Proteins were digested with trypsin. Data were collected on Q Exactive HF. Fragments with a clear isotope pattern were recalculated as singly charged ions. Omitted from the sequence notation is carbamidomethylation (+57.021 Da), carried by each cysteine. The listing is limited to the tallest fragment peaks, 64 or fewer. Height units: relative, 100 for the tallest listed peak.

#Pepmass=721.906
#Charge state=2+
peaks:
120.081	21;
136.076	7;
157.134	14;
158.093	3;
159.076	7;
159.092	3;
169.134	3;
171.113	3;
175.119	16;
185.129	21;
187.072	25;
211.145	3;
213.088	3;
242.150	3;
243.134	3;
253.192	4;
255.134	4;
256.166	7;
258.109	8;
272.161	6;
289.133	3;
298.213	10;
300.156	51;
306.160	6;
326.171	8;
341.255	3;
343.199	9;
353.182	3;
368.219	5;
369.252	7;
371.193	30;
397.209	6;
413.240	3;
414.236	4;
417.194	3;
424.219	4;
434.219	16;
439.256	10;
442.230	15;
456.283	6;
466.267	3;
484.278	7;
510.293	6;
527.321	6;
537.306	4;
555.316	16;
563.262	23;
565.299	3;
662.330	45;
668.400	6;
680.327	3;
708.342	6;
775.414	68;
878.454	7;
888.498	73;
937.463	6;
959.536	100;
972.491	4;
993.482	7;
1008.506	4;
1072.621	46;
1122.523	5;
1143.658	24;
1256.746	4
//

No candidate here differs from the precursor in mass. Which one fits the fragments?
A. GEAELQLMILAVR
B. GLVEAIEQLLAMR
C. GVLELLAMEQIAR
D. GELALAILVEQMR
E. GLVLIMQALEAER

D, which is GELALAILVEQMR.

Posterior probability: 0.99
Ion assignments: 157.134: internal-LA-CO; 158.093: y1-NH3; 159.076: a2; 175.119: y1; 185.129: internal-LA; 187.072: b2; 243.134: internal-EL; 256.166: internal-ALA; 258.109: internal-EQ; 272.161: a3; 289.133: y2-NH3; 298.213: internal-LAL; 300.156: b3; 306.160: y2; 343.199: a4; 353.182: b4-H2O; 369.252: internal-LALA; 371.193: b4; 417.194: y3-NH3; 434.219: y3; 456.283: a5; 466.267: b5-H2O; 484.278: b5; 527.321: a6; 537.306: b6-H2O; 555.316: b6; 563.262: y4; 662.330: y5; 668.400: b7; 775.414: y6; 888.498: y7; 959.536: y8; 1072.621: y9; 1143.658: y10; 1256.746: y11